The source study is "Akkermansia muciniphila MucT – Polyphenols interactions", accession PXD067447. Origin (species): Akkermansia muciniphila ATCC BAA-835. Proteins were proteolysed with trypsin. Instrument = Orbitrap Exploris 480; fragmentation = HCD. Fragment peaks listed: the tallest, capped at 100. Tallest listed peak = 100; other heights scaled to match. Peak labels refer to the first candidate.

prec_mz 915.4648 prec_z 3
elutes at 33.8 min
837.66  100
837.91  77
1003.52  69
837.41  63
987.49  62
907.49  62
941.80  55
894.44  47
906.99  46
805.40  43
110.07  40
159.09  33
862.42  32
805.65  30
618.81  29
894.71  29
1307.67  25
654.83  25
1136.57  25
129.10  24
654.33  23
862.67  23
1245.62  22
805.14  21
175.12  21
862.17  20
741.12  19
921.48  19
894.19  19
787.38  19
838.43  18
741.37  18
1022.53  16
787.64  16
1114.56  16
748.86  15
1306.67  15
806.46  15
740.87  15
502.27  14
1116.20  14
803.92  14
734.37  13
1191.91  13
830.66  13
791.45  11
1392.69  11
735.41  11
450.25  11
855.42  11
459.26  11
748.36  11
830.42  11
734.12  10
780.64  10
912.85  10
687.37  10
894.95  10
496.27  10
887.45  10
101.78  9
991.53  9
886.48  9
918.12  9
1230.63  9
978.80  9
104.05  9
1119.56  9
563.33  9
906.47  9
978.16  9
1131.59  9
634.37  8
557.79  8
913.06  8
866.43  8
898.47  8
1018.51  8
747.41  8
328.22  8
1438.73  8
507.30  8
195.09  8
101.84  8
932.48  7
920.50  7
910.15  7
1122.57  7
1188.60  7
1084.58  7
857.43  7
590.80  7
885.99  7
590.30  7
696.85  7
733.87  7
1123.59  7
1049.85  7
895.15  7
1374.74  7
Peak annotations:
imm(M)	104.05
imm(H)	110.07
y1	175.12
b2	195.09
y3	450.25
b9++	496.27
b5	563.33
b11++	590.30
b11++ 13C	590.80
b12++	618.81
y5	634.37
b13++	654.33
b13++ 13C	654.83
y6	735.41
b15++	748.36
b15++ 13C	748.86
y7	806.46
b8	920.50
y8	921.48
b9	991.53
y9	1022.53
y10-NH3	1119.56
b10	1122.57
y10	1136.57
y12	1306.67
b13	1307.67
Call: GHIVREIDAMGGAMGLNTDATAIQFR
Chance of being right: 99%
Mods: none; Formula: C116H190N36O37S2; Error: +7.0 ppm; Intensity explained: 22%; Source protein: tRNA uridine 5-carboxymethylaminomethyl modification enzyme MnmG (mnmG, B2UQB0); Species: Akkermansia muciniphila; Precursor neutral mass: 2743.373 Da; Order not fixed by the main ion series: G1-H2, I3-R5, E6-D8, A22-I23, Q24-F25